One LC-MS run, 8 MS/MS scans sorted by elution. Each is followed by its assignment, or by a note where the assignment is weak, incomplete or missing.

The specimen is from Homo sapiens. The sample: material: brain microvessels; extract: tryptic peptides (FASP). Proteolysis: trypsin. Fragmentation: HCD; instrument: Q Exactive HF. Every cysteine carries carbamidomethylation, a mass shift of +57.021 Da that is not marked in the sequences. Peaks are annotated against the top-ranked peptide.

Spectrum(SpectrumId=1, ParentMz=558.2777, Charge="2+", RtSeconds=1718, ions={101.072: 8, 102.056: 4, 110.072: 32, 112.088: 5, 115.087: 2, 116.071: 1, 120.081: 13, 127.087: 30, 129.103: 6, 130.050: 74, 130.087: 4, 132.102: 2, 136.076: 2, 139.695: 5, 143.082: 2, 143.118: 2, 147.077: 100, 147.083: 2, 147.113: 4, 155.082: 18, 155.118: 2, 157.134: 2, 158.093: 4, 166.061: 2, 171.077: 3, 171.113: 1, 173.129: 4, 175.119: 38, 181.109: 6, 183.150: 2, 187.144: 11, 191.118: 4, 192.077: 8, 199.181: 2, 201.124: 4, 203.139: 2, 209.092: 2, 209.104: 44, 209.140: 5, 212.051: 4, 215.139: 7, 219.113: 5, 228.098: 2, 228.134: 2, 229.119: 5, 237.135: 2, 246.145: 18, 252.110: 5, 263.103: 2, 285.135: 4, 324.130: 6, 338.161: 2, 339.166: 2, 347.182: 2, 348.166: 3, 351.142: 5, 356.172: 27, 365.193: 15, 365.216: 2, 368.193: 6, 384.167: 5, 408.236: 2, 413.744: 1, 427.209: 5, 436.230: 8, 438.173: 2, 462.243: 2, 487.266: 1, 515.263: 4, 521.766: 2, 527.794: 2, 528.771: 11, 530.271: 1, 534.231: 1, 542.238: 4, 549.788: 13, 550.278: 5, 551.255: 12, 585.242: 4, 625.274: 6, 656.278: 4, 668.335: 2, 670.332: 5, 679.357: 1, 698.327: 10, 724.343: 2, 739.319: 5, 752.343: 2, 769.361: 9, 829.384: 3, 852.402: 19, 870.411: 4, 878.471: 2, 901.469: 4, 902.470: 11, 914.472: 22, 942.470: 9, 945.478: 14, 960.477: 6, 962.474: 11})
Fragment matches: [(147.08, "y1 +Q"), (246.15, "y2 +V"), (228.13, "b2 +IN"), (365.19, "b3 +H"), (436.23, "b4 +A"), (551.26, "b5 +D"), (698.33, "b6 +F"), (769.36, "b7 +A"), (870.41, "b8 +T"), (130.05, "y1-NH3"), (229.12, "y2-NH3"), (347.18, "b3-H2O"), (348.17, "b3-NH3"), (534.23, "b5-NH3"), (752.34, "b7-NH3"), (852.40, "b8-H2O"), (408.24, "a4"), (670.33, "a6"), (173.13, "internal TV-CO"), (181.11, "internal HA-CO"), (191.12, "internal FA-CO"), (201.12, "internal TV"), (209.10, "internal HA"), (219.11, "internal FA"), (252.11, "internal NH"), (263.10, "internal DF"), (324.13, "internal HAD"), (438.17, "internal NHAD"), (101.07, "imm(Q)"), (110.07, "imm(H)"), (120.08, "imm(F)")]
Candidates, best first:
  INHADFATVQ, probability 99%

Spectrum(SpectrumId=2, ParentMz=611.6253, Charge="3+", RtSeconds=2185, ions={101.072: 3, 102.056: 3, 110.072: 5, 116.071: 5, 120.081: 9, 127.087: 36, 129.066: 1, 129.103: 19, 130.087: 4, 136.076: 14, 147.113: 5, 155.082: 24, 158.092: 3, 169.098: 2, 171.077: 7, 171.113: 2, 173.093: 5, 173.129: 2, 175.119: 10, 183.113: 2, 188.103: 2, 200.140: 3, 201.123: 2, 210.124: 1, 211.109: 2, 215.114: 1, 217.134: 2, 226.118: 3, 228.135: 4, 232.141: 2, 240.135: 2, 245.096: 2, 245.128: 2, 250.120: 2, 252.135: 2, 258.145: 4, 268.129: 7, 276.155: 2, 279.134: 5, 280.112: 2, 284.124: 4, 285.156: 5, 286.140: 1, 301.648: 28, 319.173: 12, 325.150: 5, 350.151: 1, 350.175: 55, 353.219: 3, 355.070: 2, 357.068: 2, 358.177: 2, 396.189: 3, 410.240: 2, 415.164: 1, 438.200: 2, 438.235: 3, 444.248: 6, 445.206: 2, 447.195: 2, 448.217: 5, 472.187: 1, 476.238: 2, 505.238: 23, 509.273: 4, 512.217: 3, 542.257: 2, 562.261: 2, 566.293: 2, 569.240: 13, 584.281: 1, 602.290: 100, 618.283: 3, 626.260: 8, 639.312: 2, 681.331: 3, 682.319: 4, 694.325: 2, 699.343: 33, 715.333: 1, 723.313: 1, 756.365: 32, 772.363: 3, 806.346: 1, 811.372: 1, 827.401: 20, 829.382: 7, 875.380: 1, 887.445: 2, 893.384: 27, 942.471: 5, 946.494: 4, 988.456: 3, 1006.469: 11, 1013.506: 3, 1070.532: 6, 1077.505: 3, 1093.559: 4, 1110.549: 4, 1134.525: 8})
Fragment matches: [(175.12, "y1 +R"), (232.14, "y2 +G"), (319.17, "y3 +S"), (448.22, "y4 +E"), (505.24, "y5 +G"), (602.29, "y6 +P"), (301.65, "y6++"), (699.34, "y7 +P"), (350.18, "y7++"), (756.37, "y8 +G"), (827.40, "y9 +A"), (1110.55, "y12 +P(ox)GL"), (155.08, "b2 +GP"), (268.13, "b3 +P(ox)"), (325.15, "b4 +G"), (438.20, "b5 +P(ox)"), (569.24, "b6 +M"), (626.26, "b7 +G"), (723.31, "b8 +P"), (893.38, "b10 +P(ox)G"), (1006.47, "b11 +L"), (1077.51, "b12 +A"), (1134.53, "b13 +G"), (158.09, "y1-NH3"), (215.11, "y2-NH3"), (584.28, "y6-H2O"), (681.33, "y7-H2O"), (682.32, "y7-NH3"), (250.12, "b3-H2O"), (875.38, "b10-H2O"), (988.46, "b11-H2O"), (127.09, "a2"), (240.14, "a3"), (101.07, "internal AG-CO"), (129.07, "internal AG"), (171.08, "internal P(ox)G"), (171.11, "internal GL"), (183.11, "internal PP(ox)-CO"), (211.11, "internal PP(ox)"), (226.12, "internal AGP"), (245.10, "internal P(ox)M"), (252.14, "internal GPP"), (284.12, "internal P(ox)GP(ox)"), (415.16, "internal P(ox)GP(ox)M"), (472.19, "internal P(ox)GP(ox)MG"), (509.27, "internal PP(ox)GLAG"), (512.22, "internal PP(ox)GP(ox)M"), (102.06, "imm(E)")]
Candidates, best first:
  GPP(ox)GP(ox)MGPP(ox)GLAGPPGESGR, probability 45%
  GPP(ox)GPM(ox)GPP(ox)GLAGPPGESGR, probability 20%
The fragments leave the site open.

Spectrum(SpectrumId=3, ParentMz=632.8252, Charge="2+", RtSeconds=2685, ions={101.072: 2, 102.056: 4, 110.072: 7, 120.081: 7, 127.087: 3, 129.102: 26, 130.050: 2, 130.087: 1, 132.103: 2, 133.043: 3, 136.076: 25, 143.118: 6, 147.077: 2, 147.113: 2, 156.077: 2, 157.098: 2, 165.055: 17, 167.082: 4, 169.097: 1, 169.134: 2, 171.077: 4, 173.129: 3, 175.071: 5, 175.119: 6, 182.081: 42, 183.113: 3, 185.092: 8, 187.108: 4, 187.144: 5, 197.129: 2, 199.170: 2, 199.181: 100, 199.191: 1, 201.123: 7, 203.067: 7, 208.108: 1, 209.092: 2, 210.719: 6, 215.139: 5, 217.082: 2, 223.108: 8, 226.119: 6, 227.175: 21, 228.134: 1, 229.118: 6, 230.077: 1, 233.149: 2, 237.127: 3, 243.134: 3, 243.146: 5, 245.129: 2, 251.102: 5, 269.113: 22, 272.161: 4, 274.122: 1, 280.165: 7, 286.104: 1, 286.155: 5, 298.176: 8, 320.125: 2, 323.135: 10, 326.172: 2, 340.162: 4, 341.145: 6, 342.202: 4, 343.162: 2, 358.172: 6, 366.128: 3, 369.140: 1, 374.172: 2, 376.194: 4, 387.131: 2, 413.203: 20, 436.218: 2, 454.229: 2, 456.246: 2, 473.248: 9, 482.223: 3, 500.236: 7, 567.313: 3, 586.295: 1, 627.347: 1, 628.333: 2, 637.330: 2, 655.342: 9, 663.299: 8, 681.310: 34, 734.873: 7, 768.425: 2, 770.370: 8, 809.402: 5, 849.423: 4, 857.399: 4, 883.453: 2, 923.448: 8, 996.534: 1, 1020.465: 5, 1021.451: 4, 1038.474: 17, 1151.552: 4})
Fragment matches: [(182.08, "y1 +Y"), (269.11, "y2 +S"), (681.31, "y6"), (809.40, "y7 +K"), (923.45, "y8 +N"), (1038.47, "y9 +D"), (1151.55, "y10 +I"), (227.18, "b2 +II"), (342.20, "b3 +D"), (456.25, "b4 +N"), (768.43, "b7 +KPS"), (996.53, "b9 +ID"), (251.10, "y2-H2O"), (366.13, "y3-H2O"), (663.30, "y6-H2O"), (1020.47, "y9-H2O"), (1021.45, "y9-NH3"), (567.31, "b5-NH3"), (199.18, "a2"), (157.10, "internal PS-CO"), (167.08, "internal PS-H2O"), (173.13, "internal SI-CO"), (175.07, "internal DS-CO"), (183.11, "internal SI-H2O"), (185.09, "internal PS"), (201.12, "internal SI"), (203.07, "internal DS"), (229.12, "internal ID"), (230.08, "internal DN"), (243.15, "internal NK"), (280.17, "internal PSI-H2O"), (298.18, "internal PSI"), (343.16, "internal IDN"), (358.17, "internal DNK"), (413.20, "internal PSID"), (500.24, "internal PSIDS"), (136.08, "imm(Y)")]
Candidates, best first:
  IIDNKPSIDSY, probability 99%

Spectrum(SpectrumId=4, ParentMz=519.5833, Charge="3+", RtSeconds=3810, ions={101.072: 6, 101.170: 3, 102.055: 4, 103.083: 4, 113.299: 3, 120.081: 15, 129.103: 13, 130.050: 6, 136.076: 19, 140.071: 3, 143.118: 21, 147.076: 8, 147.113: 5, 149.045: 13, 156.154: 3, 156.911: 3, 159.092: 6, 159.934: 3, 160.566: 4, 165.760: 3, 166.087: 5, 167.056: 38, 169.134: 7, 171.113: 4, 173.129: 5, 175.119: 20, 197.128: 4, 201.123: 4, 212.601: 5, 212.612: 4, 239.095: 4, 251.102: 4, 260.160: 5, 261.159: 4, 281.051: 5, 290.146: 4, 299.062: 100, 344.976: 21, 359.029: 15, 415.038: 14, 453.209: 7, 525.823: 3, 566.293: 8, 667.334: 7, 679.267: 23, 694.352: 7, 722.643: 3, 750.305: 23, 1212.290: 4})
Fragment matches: [(175.12, "y1 +R"), (290.15, "y2 +D"), (453.21, "y3 +Y"), (566.29, "y4 +L"), (694.35, "y5 +Q"), (679.27, "b5"), (750.31, "b6 +A"), (102.06, "a1"), (101.07, "imm(Q)"), (136.08, "imm(Y)")]
Candidates, best first:
  ERYDDAIQLYDR, probability 99%

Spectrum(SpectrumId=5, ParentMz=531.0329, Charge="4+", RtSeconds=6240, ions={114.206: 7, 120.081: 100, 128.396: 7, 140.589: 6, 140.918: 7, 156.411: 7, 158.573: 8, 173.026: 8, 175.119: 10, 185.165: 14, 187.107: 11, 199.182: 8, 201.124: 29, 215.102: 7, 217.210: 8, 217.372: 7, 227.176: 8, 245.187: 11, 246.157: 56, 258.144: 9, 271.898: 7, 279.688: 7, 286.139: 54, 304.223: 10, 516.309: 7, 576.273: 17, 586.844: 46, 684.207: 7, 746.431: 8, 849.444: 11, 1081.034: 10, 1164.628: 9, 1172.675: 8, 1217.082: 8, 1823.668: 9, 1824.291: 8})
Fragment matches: [(175.12, "y1 +R"), (246.16, "y2 +A"), (576.27, "y5 +NTD"), (215.10, "b2 +VD"), (1172.68, "b10"), (586.84, "b10++"), (187.11, "a2"), (199.18, "internal LL-CO"), (227.18, "internal LL"), (120.08, "imm(F)")]
Candidates, best first:
  VDVLHRPELLFPENTDAR, probability 90%

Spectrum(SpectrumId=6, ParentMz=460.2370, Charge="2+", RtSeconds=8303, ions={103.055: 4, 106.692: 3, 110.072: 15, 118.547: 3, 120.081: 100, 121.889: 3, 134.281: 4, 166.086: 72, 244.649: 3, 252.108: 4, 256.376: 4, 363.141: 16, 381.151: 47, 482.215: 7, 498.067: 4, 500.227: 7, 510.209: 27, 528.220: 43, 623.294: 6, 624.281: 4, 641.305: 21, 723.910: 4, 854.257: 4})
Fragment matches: [(166.09, "y1 +F"), (381.15, "b3 +ENH"), (528.22, "b4 +F"), (641.31, "b5 +L"), (363.14, "b3-H2O"), (510.21, "b4-H2O"), (623.29, "b5-H2O"), (624.28, "b5-NH3"), (500.23, "a4"), (252.11, "internal NH"), (110.07, "imm(H)"), (120.08, "imm(F)")]
Candidates, best first:
  ENHFLIF, probability 98%

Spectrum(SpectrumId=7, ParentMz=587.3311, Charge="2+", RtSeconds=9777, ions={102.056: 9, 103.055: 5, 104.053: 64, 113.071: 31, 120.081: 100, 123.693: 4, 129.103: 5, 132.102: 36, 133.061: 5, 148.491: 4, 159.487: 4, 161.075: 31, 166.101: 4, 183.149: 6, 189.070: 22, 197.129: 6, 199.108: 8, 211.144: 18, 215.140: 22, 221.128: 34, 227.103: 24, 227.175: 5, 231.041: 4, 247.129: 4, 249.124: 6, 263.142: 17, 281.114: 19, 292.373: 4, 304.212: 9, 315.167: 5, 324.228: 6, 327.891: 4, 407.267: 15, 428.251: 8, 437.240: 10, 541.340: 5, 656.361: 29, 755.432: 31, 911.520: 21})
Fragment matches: [(132.10, "y1 +L"), (263.14, "y2 +M"), (315.17, "b3 +KAD"), (428.25, "b4 +I"), (541.34, "b5 +L"), (656.36, "b6 +D"), (755.43, "b7 +V"), (911.52, "b9 +VG"), (104.05, "imm(M)")]
Candidates, best first:
  KADILDVVGML, probability 99%

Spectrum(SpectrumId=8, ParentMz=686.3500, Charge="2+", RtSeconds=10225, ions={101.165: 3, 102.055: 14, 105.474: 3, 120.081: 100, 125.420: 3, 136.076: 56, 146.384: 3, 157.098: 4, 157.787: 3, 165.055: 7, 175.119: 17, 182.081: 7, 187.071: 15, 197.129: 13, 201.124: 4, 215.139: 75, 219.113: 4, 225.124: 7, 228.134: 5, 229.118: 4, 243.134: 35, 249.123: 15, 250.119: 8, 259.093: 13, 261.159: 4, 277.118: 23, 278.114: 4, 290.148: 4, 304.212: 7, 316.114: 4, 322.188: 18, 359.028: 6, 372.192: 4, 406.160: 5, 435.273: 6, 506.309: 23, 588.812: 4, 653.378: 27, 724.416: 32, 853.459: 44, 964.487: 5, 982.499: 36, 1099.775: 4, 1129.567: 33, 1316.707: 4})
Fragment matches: [(175.12, "y1 +R"), (322.19, "y2 +F"), (435.27, "y3 +I"), (506.31, "y4 +A"), (653.38, "y5 +F"), (724.42, "y6 +A"), (853.46, "y7 +E"), (982.50, "y8 +E"), (1129.57, "y9 +F"), (243.13, "b2 +EL"), (964.49, "y8-H2O"), (225.12, "b2-H2O"), (372.19, "b3-H2O"), (102.06, "a1"), (215.14, "a2"), (219.11, "internal AF"), (249.12, "internal FE-CO"), (259.09, "internal EE"), (261.16, "internal LF"), (277.12, "internal FE"), (290.15, "internal AFA"), (406.16, "internal FEE"), (120.08, "imm(F)")]
Candidates, best first:
  ELFEEAFAIFR, probability 99%